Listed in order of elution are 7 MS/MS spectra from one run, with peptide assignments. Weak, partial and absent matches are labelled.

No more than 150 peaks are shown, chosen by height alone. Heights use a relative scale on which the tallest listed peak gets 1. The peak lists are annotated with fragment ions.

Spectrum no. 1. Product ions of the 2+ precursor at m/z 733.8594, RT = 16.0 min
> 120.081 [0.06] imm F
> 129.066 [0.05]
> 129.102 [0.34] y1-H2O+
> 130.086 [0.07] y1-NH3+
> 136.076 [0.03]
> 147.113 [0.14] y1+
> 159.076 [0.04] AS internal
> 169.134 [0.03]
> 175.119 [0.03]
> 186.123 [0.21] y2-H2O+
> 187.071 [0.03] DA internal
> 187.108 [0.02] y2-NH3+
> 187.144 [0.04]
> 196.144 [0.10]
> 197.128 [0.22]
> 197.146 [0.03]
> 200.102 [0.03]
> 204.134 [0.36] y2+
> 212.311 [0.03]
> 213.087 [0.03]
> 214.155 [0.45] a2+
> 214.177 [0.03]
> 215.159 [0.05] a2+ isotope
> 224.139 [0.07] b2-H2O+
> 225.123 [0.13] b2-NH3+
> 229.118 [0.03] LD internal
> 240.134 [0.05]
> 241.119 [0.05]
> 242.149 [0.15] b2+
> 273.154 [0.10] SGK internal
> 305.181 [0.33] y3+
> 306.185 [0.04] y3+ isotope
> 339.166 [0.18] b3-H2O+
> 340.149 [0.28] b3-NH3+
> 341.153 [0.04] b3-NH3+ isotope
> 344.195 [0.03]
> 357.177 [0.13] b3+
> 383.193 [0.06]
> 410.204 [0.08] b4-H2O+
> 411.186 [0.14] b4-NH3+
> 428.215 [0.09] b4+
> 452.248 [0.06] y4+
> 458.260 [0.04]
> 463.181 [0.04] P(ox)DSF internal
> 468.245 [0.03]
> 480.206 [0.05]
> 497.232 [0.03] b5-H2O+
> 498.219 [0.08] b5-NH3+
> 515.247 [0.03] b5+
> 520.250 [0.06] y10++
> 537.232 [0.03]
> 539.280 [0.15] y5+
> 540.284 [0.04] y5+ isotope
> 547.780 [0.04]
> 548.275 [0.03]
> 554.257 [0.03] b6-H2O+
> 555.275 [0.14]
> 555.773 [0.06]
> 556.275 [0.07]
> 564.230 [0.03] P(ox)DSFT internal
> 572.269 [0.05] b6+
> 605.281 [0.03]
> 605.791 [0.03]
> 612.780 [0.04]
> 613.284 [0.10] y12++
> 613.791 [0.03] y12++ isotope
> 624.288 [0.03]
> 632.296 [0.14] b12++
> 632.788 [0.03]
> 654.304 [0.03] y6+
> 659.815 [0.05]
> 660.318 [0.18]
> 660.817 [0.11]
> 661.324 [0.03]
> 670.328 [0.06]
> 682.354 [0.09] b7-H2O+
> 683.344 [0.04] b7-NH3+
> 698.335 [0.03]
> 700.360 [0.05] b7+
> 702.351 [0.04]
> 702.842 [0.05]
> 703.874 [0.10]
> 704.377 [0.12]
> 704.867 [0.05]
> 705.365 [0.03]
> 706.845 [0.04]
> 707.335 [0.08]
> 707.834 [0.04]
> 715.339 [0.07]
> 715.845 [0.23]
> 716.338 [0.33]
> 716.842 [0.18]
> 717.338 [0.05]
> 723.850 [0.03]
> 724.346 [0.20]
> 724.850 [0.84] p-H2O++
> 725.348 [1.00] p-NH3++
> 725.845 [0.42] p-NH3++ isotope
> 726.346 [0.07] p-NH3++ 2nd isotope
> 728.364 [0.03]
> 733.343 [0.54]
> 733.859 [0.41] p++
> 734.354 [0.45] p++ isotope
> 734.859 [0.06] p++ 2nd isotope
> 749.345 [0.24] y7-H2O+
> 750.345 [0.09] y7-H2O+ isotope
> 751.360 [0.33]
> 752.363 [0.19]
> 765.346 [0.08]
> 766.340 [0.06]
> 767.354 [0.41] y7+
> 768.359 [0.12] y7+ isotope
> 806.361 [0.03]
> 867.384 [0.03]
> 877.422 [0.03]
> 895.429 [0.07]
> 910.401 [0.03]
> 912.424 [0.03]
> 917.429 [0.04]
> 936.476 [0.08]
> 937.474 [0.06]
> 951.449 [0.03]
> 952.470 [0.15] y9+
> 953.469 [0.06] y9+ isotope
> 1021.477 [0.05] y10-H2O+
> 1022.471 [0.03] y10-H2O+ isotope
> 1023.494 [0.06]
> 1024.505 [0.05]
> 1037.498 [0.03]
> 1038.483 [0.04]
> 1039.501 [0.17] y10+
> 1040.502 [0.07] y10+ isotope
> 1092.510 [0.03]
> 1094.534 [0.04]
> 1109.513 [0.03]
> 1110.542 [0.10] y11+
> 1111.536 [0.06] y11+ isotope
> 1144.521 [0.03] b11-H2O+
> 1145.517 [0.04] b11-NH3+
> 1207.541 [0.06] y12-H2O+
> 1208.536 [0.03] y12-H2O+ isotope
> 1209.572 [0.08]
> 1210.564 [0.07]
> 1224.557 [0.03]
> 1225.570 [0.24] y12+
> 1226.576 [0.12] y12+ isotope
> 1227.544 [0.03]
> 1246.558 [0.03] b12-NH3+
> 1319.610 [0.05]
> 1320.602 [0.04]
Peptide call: QLDASGKP(ox)DSFTGK
Certainty: 90%
PTMs: oxidation on P8
Theoretical neutral mass: 1465.7049 Da
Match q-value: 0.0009

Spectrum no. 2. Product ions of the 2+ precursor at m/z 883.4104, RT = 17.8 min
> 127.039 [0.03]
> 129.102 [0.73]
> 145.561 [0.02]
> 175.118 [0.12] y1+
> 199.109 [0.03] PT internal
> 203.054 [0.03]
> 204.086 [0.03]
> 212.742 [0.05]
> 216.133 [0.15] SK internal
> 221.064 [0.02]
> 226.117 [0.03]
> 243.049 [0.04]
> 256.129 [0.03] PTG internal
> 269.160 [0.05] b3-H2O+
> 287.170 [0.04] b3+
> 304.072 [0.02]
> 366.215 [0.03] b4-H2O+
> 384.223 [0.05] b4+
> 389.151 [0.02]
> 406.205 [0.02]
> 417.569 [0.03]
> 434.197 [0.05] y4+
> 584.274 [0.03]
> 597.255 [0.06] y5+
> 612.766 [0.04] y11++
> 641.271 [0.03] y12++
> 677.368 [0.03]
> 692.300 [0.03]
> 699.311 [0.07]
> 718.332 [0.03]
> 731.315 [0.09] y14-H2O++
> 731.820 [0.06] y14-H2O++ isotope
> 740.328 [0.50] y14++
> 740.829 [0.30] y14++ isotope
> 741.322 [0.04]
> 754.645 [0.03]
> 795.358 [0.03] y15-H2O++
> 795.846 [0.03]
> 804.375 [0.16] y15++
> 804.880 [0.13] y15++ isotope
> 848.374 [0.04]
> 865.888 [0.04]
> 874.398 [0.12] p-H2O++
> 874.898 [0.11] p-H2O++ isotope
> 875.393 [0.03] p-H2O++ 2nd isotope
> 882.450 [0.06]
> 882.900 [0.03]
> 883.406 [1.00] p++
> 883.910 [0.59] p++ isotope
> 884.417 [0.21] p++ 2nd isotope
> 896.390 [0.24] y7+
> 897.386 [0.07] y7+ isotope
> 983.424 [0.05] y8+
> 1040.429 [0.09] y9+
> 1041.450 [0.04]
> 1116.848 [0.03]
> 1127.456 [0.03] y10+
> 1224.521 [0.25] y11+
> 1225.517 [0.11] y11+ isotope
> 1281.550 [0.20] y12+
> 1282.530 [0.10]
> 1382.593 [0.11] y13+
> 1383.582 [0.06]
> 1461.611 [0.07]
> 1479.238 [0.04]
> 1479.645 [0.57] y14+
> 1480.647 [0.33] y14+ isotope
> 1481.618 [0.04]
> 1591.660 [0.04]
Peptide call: ASKPTGPSGSPW(ox)YGSDR
Certainty: 60%
Close rivals: ASKPTGPSGSP(ox)WYGSDR (10%)

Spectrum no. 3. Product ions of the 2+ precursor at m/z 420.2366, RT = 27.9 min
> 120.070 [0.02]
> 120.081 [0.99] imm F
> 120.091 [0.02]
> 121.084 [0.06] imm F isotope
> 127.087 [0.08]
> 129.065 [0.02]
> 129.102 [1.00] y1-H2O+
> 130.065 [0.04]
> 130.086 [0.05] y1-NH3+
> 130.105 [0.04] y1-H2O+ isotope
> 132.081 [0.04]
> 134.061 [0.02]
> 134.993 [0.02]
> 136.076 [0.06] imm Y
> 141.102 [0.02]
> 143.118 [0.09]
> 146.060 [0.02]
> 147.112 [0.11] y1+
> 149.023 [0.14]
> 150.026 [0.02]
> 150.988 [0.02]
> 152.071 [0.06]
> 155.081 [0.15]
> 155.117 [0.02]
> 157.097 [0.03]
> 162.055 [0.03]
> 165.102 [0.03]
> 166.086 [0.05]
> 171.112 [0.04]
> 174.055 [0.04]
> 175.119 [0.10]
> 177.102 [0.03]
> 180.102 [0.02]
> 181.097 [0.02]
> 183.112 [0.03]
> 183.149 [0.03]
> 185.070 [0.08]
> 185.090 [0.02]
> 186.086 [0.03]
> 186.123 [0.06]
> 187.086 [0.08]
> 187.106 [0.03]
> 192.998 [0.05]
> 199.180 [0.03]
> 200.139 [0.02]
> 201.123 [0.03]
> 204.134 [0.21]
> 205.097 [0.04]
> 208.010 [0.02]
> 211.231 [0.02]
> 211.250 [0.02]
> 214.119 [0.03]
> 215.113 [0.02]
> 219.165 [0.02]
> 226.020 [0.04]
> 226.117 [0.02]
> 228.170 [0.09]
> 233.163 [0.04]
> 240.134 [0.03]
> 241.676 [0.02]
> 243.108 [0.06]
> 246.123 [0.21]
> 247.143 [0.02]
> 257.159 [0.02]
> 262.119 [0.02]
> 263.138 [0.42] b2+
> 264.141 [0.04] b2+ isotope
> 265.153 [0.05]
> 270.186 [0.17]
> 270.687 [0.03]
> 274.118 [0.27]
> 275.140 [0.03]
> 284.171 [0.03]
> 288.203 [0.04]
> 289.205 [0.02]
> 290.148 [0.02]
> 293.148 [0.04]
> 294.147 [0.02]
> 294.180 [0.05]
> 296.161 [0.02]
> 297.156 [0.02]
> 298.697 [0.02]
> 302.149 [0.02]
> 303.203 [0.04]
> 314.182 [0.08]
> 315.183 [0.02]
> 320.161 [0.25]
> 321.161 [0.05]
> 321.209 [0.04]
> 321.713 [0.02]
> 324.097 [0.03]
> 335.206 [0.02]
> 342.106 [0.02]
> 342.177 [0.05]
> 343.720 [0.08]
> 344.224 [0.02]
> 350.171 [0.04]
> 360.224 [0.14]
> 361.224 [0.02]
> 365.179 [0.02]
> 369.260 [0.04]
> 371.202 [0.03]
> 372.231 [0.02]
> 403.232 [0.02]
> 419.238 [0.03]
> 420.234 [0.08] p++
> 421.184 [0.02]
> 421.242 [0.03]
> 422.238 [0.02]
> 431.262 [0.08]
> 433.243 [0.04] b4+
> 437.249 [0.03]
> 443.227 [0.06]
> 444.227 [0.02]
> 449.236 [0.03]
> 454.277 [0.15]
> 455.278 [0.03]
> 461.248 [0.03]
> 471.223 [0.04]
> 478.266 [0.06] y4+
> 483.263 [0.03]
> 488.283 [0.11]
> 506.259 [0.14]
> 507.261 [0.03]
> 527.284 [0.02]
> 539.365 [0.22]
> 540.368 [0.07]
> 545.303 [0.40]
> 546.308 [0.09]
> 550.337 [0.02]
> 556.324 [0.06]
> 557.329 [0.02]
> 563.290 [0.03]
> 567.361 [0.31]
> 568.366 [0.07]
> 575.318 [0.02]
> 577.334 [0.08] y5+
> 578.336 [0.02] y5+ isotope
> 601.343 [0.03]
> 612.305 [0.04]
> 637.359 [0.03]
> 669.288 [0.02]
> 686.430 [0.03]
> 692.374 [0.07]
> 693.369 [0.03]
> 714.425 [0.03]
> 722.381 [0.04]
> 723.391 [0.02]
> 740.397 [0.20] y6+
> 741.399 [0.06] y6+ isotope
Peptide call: VYVAFP(ox)K
Certainty: 70%

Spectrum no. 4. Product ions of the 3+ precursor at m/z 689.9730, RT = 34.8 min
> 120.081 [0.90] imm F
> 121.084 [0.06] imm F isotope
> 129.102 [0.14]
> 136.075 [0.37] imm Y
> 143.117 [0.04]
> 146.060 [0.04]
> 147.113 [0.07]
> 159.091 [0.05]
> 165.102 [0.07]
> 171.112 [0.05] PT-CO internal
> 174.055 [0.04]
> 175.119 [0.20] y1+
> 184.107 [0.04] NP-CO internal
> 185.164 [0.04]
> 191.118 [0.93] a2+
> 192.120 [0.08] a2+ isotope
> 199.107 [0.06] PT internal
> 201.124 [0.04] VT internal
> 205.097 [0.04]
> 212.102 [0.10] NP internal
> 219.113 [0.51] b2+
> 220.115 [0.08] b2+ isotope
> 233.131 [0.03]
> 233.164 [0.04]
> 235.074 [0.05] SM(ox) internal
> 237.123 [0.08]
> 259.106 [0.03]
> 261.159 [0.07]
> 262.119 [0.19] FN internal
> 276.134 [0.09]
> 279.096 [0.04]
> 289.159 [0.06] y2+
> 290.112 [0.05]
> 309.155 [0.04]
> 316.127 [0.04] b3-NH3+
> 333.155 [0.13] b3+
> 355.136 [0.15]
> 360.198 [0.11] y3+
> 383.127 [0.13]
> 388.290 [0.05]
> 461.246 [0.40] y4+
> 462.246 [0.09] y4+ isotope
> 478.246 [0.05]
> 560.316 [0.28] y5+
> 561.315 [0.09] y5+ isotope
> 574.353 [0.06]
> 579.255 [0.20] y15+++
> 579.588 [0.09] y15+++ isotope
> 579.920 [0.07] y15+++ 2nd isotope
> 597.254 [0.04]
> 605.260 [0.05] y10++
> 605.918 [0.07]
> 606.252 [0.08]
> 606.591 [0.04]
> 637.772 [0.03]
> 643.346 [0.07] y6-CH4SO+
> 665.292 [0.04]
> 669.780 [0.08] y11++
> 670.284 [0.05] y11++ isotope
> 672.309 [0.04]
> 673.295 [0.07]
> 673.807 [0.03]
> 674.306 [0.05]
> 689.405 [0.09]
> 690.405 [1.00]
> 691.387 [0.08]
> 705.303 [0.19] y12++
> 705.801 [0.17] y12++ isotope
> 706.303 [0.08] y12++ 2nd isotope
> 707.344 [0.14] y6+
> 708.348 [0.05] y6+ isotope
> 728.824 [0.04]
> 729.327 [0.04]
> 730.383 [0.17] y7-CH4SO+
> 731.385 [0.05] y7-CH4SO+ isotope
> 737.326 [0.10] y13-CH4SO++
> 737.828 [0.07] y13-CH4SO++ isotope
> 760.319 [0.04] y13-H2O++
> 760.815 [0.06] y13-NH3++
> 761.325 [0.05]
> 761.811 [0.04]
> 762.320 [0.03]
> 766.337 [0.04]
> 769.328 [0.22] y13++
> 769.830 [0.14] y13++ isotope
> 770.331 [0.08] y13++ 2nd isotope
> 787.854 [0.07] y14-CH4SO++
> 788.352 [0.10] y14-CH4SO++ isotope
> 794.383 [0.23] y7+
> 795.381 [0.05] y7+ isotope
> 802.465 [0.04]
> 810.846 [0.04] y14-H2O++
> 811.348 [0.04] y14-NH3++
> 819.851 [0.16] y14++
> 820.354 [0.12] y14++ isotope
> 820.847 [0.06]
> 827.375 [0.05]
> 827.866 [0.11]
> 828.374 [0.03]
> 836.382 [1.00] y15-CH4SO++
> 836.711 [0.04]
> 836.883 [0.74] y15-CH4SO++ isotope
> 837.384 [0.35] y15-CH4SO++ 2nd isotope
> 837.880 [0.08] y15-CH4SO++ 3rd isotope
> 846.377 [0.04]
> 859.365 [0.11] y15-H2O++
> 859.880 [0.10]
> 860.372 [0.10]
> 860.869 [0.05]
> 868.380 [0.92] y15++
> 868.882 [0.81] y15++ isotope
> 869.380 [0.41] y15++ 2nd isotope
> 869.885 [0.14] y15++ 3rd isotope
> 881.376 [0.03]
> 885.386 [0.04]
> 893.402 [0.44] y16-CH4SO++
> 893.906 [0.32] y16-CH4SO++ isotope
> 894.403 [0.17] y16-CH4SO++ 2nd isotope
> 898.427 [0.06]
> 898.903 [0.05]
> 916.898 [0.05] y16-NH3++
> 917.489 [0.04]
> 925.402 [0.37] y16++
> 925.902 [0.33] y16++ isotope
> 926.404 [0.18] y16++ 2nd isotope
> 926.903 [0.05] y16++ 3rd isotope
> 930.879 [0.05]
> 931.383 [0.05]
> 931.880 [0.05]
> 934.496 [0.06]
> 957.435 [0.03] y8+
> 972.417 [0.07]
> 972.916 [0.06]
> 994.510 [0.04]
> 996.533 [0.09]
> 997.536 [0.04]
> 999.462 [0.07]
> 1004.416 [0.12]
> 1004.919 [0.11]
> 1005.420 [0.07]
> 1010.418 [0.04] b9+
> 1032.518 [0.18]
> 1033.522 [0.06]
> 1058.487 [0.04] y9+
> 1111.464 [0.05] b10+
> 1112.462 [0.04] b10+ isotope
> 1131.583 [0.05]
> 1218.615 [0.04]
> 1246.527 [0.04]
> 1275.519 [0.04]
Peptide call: AFNPTQAEETYSM(ox)VTANR plus a sodium ion in place of a proton (+21.982 Da), site not determined
Certainty: 90%

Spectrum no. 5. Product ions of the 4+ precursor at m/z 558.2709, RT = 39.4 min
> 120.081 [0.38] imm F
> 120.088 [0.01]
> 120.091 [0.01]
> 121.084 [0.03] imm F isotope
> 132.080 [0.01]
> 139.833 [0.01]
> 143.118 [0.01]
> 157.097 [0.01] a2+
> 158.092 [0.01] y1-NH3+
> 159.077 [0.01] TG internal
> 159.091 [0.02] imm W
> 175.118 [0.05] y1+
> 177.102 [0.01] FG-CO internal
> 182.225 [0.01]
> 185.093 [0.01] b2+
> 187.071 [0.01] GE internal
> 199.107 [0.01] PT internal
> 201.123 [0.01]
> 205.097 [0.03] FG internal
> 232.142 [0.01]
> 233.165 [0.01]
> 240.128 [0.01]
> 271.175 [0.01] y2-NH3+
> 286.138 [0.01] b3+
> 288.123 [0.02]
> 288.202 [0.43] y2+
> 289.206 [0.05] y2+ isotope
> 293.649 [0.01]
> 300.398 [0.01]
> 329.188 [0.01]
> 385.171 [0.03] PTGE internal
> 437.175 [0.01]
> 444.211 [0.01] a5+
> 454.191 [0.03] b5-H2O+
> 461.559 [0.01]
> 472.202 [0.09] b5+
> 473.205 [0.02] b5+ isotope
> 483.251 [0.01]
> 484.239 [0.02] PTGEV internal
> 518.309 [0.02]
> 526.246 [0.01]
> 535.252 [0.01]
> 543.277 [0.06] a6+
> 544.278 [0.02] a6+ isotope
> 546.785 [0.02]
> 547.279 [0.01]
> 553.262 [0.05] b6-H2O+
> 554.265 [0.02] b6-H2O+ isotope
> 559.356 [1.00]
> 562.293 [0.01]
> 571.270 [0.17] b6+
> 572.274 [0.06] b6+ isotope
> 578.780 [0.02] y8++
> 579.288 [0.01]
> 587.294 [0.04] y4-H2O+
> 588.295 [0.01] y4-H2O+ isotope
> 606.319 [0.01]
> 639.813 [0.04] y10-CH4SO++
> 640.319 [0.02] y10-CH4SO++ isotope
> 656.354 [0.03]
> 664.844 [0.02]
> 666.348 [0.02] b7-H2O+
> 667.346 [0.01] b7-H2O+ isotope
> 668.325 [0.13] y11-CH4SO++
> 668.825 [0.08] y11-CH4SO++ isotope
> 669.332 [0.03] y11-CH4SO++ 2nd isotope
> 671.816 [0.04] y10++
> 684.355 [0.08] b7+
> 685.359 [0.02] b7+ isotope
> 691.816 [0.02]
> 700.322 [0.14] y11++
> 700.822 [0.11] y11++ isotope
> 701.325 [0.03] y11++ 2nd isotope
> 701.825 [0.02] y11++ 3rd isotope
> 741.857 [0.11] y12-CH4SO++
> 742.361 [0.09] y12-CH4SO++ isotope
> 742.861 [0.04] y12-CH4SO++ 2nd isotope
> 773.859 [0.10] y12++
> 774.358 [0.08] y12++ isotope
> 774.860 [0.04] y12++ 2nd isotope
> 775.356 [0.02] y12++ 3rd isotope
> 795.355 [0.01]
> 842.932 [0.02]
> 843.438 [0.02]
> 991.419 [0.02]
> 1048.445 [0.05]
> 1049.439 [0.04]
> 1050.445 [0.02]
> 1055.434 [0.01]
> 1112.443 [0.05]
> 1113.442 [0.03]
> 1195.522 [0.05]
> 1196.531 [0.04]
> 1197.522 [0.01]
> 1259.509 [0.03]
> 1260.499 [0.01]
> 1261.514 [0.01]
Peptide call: SPTGEVIFGGETM(ox)RFW(ox)DLR
Certainty: 70%

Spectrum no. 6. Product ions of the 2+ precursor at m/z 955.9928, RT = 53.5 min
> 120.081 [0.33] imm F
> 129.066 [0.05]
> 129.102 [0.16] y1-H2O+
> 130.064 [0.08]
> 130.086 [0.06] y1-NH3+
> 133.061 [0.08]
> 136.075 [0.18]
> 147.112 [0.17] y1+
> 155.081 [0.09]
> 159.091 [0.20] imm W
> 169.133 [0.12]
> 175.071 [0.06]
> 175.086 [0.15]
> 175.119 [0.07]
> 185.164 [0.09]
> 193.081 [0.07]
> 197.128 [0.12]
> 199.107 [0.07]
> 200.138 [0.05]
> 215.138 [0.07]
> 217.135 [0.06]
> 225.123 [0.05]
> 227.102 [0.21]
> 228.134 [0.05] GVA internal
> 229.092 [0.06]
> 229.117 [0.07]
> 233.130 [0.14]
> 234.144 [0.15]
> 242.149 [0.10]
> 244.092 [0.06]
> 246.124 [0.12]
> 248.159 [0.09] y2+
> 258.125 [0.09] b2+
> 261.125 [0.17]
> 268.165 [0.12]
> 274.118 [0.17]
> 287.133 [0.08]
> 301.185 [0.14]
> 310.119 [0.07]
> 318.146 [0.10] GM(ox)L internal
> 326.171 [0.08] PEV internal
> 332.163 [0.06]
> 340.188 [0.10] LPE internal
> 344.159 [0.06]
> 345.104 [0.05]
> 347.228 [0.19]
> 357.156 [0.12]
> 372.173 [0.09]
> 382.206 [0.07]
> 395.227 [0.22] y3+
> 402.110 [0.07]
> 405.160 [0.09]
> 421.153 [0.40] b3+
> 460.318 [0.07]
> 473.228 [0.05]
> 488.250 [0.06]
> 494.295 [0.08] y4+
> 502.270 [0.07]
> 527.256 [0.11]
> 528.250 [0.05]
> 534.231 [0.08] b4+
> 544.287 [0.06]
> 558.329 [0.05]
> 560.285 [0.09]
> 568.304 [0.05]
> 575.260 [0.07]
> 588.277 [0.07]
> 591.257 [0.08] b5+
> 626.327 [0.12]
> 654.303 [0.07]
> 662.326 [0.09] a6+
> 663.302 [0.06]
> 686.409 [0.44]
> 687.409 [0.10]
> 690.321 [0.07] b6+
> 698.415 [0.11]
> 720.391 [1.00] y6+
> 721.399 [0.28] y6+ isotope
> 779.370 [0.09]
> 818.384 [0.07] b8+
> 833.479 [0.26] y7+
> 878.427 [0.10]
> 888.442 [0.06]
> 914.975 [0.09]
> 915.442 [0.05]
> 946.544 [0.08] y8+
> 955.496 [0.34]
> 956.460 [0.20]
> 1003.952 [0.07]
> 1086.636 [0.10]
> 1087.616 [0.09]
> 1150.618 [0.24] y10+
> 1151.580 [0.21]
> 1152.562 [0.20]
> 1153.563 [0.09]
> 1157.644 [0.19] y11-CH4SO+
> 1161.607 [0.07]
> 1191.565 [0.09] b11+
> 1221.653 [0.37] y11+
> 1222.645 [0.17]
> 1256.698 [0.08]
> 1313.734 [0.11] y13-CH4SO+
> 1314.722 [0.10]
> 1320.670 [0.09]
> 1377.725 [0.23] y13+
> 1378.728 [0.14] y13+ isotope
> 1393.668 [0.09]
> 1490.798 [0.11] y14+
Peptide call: WAM(diox)LGVAGM(ox)LLPEVFTK
Certainty: 75%
Close rivals: W(diox)AMLGVAGM(ox)LLPEVFTK (10%)

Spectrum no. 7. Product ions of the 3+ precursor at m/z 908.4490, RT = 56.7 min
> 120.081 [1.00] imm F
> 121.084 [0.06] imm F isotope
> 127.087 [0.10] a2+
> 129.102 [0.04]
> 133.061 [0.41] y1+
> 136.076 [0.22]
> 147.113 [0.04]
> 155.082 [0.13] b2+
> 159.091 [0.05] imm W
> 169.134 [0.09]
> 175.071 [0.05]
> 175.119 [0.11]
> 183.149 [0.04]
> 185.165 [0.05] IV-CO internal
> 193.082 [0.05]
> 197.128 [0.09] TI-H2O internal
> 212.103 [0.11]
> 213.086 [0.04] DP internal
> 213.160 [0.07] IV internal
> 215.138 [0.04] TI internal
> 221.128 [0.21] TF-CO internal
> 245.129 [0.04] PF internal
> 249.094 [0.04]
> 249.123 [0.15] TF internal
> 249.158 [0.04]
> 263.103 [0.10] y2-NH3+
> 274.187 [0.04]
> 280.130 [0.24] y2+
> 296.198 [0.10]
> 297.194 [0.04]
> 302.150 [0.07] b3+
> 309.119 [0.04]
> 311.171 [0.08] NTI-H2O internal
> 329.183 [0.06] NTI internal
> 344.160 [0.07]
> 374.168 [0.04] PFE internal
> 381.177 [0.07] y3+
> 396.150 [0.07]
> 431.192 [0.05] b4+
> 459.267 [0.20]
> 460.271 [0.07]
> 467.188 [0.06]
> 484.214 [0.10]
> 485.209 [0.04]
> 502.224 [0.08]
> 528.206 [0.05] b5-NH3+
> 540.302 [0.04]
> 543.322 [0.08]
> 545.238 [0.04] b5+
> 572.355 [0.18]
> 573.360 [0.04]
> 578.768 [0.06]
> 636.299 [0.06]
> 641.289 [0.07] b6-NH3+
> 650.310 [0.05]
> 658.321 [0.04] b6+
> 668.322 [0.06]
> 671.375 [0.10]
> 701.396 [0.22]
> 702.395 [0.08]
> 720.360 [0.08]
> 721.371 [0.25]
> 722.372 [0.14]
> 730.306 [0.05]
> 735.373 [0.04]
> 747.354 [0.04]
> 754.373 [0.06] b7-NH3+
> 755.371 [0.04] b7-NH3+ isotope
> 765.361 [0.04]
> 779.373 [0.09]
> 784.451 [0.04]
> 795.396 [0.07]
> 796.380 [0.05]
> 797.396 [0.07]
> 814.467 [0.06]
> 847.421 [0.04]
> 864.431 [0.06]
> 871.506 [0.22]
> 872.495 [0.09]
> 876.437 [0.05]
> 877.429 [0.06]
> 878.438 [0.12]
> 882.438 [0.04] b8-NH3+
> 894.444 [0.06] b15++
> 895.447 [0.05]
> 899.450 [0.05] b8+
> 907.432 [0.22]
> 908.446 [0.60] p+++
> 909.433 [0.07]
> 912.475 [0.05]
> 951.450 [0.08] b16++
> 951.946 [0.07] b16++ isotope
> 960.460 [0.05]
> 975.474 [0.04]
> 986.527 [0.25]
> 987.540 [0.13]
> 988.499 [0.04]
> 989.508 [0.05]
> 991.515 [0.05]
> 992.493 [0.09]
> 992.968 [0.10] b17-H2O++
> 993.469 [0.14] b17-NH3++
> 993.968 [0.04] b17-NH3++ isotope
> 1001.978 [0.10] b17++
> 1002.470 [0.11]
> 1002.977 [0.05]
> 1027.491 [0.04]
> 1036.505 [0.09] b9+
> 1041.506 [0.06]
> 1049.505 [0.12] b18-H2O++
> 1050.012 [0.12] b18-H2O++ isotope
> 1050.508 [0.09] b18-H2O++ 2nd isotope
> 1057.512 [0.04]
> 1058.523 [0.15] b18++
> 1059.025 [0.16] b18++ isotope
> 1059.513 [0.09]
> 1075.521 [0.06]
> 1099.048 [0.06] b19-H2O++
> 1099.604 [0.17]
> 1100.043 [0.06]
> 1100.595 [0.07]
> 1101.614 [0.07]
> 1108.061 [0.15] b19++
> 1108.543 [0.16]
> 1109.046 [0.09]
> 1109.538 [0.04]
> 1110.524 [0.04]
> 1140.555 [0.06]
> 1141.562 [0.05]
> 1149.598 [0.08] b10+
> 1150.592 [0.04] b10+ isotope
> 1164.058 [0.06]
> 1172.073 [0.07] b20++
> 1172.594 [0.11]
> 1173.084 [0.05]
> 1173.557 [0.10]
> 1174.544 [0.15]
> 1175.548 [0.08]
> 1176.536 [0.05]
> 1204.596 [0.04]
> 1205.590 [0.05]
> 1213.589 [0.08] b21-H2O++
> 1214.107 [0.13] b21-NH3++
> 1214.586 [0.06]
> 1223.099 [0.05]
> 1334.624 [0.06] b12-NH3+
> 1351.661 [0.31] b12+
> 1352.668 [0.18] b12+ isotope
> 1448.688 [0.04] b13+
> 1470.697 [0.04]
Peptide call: GPFENLLQHLSDPW(ox)HNTIVQTFN
Certainty: 45%
Close rivals: GPFENLLQHLSDPWH(ox)NTIVQTFN (15%); GPFENLLQHLSDP(ox)WHNTIVQTFN (10%)

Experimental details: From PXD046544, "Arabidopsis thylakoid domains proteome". Sample: Arabidopsis thaliana. Experimental condition: strain: Col-0; genotype: wild type; material: thylakoid grana fraction. Digestion protease: trypsin. Spectra were acquired by HCD fragmentation; the instrument was Q Exactive.